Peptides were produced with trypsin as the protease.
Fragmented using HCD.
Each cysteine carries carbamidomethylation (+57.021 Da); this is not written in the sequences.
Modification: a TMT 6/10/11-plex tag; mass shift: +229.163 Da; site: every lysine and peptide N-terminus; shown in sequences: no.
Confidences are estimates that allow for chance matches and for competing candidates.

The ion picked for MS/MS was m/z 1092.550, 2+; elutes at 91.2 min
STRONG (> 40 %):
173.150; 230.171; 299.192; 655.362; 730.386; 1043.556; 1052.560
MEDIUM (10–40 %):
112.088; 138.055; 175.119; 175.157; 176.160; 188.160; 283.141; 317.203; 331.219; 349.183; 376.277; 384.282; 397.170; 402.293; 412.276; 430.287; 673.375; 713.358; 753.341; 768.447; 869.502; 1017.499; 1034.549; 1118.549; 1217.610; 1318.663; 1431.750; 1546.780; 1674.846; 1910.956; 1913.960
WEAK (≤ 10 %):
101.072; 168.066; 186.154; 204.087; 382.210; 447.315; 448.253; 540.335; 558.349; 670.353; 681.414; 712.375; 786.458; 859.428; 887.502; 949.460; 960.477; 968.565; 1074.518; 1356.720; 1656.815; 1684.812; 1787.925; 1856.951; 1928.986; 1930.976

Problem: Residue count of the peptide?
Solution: The peptide is 18 residues long.

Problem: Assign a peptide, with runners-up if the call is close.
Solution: S(ph)IQDLTVTGTEPGQVSSR
Posterior probability: 99%

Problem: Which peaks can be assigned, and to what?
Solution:
m/z 230.171: cleaved tag
m/z 730.386: y(7)
m/z 1043.556: precursor-H3PO4^2
m/z 655.362: b(4)-H3PO4
m/z 1431.750: y(14)
m/z 1118.549: y(11)
m/z 412.276: b(2)-H3PO4
m/z 175.119: y(1)
m/z 1318.663: y(13)
m/z 283.141: internal PGQ
m/z 1017.499: y(10)
m/z 397.170: b(1)
m/z 713.358: y(7)-NH3
m/z 1217.610: y(12)
m/z 753.341: b(4)
m/z 1546.780: y(15)
m/z 768.447: b(5)-H3PO4
m/z 1674.846: y(16)
m/z 869.502: b(6)-H3PO4
m/z 112.088: immonium R-NH3
m/z 349.183: y(3)
m/z 540.335: b(3)-H3PO4
m/z 1787.925: y(17)
m/z 968.565: b(7)-H3PO4
m/z 382.210: internal PGQV
m/z 1656.815: y(16)-H2O
m/z 101.072: immonium Q
m/z 949.460: b(6)-H2O
m/z 448.253: y(4)
m/z 1356.720: b(11)-H3PO4
m/z 859.428: y(8)
m/z 712.375: y(7)-H2O
m/z 960.477: y(9)

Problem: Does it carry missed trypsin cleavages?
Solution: Count: 0.

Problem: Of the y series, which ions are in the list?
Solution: y1, y3, y4, y7, y8, y9, y10, y11, y12, y13, y14, y15, y16 and y17.